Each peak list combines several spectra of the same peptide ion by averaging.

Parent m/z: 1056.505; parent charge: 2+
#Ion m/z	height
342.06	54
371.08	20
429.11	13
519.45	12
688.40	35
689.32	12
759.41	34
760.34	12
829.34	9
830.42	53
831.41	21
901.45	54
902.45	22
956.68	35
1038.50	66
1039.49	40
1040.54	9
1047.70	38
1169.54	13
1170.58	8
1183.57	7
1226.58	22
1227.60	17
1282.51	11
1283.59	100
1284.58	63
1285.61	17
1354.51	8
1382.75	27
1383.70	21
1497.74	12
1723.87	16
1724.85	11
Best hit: AETSPEDVGGMHAAAGILTER (99%)
Modified residues: none
Chemical formula: C87H142N26O33S
Intensity explained: 87%
Protein match: Pyruvate, phosphate dikinase 2 (PPDK2, Q42368)
Residues: 439-459
Protein's organism: Zea mays
Stretches of unproven order: A1-E2, T3-S4, P5-E6, G16-R21
Peaks accounted for: 371.08: b4-18; 688.40: y6; 689.32: y6 13C; 759.41: y7; 760.34: y7 13C; 829.34: b8; 830.42: y8; 831.41: y8 13C; 901.45: y9; 902.45: y9 13C; 956.68: y19^2; 1038.50: y10; 1039.49: y10 13C; 1047.70: p-18^2; 1169.54: y11; 1170.58: y11 13C; 1183.57: a12; 1226.58: y12; 1227.60: y12 13C; 1282.51: b13; 1283.59: y13; 1284.58: y13 13C; 1382.75: y14; 1383.70: y14 13C; 1497.74: y15; 1723.87: y17; 1724.85: y17 13C

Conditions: Material from Zea mays was analysed. Dissociation method: HCD. MS2 resolution: low (0.5 m/z tolerance).